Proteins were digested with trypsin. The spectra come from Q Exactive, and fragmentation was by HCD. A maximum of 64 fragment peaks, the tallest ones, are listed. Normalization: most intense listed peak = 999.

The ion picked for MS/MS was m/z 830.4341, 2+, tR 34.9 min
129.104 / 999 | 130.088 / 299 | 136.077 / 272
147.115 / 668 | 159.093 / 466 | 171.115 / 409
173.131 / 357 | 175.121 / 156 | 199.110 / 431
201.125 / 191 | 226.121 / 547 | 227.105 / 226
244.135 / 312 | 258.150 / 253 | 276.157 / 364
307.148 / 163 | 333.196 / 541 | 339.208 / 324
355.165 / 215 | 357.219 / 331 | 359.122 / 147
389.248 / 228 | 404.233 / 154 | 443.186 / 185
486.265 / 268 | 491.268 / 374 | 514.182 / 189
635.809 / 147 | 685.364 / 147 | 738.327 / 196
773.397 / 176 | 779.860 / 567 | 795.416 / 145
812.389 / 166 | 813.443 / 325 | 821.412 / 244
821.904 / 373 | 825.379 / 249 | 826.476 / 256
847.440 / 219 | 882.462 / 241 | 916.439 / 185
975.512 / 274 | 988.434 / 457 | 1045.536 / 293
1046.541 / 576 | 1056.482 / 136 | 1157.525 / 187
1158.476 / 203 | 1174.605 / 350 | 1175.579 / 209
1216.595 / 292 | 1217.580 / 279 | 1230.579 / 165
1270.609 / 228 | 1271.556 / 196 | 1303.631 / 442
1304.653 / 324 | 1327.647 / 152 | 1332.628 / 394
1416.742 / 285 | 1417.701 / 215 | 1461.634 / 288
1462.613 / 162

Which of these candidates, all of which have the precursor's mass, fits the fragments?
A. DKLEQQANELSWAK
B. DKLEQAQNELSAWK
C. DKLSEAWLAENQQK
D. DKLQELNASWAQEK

Option B, DKLEQAQNELSAWK.

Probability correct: 99%
What each peak is:
129.10 → y1-18
130.09 → y1-17
147.12 → y1
159.09 → immonium W
226.12 → b2-18
227.11 → b2-17
244.14 → b2
333.20 → y2
339.21 → b3-18
357.22 → b3
404.23 → y3
486.27 → b4
491.27 → y4
685.36 → b6
795.42 → b7-18
821.41 → prec-18(2+)
821.90 → prec-17(2+)
847.44 → y7
975.51 → y8
1046.54 → y9
1174.61 → y10
1303.63 → y11
1327.65 → b12
1416.74 → y12